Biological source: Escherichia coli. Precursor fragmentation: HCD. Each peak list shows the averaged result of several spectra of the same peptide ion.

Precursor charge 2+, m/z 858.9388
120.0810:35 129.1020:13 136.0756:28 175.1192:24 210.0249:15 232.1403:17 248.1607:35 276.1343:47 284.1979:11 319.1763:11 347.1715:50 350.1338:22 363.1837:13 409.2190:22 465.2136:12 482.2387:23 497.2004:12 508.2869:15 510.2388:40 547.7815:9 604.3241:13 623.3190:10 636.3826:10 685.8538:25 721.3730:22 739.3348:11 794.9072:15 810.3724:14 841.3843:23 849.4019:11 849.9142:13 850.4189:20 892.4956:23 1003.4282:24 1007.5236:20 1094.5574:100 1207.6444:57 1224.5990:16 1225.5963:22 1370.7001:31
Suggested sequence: GAFAYISDQQKVYAR (prob. 0.99)
Mods: none
Elemental formula: C78H117N21O23
Explained intensity: 70%
Source protein: Outer-membrane lipoprotein LolB (lolB, P61320)
Residues: 56-70
Order not shown by the fragments: G1-A2, Y13-A14
Explained peaks:
175.1192 y1
409.2190 y3
508.2869 y4
636.3826 y5
892.4956 y7
1007.5236 y8
1094.5574 y9
547.7815 y9²⁺
1207.6444 y10
604.3241 y10²⁺
1370.7001 y11
685.8538 y11²⁺
721.3730 y12²⁺
794.9072 y13²⁺
276.1343 b3
347.1715 b4
510.2388 b5
623.3190 b6
319.1763 a4
482.2387 a5
850.4189 parent-NH3²⁺
120.0810 immonium F
136.0756 immonium Y